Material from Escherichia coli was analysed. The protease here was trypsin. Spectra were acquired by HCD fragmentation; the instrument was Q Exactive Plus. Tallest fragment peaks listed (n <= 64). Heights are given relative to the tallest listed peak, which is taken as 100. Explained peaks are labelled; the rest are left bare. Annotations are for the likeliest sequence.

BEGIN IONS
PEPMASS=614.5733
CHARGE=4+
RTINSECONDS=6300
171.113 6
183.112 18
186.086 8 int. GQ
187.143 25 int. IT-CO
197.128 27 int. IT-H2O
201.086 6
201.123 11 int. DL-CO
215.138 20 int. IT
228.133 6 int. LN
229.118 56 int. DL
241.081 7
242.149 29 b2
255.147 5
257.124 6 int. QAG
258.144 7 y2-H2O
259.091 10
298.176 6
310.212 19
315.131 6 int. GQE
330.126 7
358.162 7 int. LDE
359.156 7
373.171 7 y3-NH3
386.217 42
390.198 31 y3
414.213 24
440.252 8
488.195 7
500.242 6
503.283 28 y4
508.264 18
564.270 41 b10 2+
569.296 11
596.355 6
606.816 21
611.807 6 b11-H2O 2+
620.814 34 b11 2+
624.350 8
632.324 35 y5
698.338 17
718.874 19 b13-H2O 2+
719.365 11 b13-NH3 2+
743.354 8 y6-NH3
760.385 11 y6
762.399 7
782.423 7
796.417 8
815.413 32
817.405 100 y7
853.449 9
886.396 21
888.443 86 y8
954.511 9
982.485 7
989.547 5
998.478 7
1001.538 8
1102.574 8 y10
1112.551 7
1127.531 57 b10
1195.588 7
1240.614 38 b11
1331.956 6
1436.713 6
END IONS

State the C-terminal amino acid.
K = lysine.

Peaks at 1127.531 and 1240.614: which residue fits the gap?
The residue mass of leucine or isoleucine (L/I) is 113.084, which matches the gap of 113.083.

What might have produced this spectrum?
LQAGERDLDEIITIAGQELNEK
Est. probability: 99%

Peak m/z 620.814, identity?
The ion b11 2+ gives the peak at m/z 620.814; it corresponds to the first 11 residues (LQAGERDLDEI), charge 2+.

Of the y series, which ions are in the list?
y3, y4, y5, y6, y7, y8 and y10.